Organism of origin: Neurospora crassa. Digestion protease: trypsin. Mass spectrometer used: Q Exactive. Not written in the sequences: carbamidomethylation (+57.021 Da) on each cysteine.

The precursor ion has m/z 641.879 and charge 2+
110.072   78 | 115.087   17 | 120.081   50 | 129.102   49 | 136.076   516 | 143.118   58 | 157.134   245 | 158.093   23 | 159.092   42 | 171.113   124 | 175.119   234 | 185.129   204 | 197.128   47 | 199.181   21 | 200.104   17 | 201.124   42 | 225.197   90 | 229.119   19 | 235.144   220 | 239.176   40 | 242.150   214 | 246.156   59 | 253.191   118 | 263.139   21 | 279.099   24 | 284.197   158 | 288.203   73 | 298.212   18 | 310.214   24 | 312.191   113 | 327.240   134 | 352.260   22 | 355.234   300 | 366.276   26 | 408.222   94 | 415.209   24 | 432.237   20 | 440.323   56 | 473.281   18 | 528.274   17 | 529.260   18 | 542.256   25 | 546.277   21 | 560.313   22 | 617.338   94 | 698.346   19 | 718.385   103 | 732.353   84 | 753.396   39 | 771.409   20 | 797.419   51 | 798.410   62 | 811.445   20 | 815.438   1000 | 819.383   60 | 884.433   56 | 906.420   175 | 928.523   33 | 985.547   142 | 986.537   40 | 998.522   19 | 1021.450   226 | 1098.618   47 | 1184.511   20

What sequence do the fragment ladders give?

Precursor m/z 641.879 at 2+ works out to 1281.743 Da neutral mass.

y ladder (C-terminus first), start = water + proton (19.018):
y1 175.119: +156.101 = R
y? 473.281: +298.162 = a gap that this step does not resolve
y? 560.313: +87.032 = S
y? 617.338: +57.025 = G
y? 718.385: +101.047 = T
y? 815.438: +97.053 = P
y? 928.523: +113.085 = L/I
y? 985.547: +57.024 = G
y? 1098.618: +113.071 = L/I
Remainder from the last y ion to MH+: 184.13 = possibly A + L/I

b-ion ladder, read starting at the N-terminus, from a single proton (1.007):
b2 185.129: +184.122 = possibly A + L/I
b3 298.212: +113.083 = L/I
b4 355.234: +57.022 = G

Partial sequence: [gap 184.122]LGLPTGS[gap 298.162]R. L = Leu or Ile.

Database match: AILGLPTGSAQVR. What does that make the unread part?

AI accounts for the 184.122 gap (calc. 184.121).
AQV accounts for the 298.162 gap (calc. 298.164).
Whole peptide: calculated 1281.740 Da, measured 1281.743.

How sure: 99%
Ions assigned: 815.44 = y8, 355.23 = b4, 157.13 = a2, 175.12 = y1, 185.13 = b2, 284.20 = internal ILG, 985.55 = y10, 327.24 = a4, 171.11 = internal LG, 312.19 = internal LPT, 718.39 = y7, 617.34 = y6, 408.22 = y8^2, 798.41 = y8-17, 143.12 = internal LG-28, 797.42 = y8-18, 1098.62 = y11, 928.52 = y9, 542.26 = internal PTGSAQ, 158.09 = y1-17, 560.31 = y5, 473.28 = y4, 298.21 = b3, 200.10 = internal AQ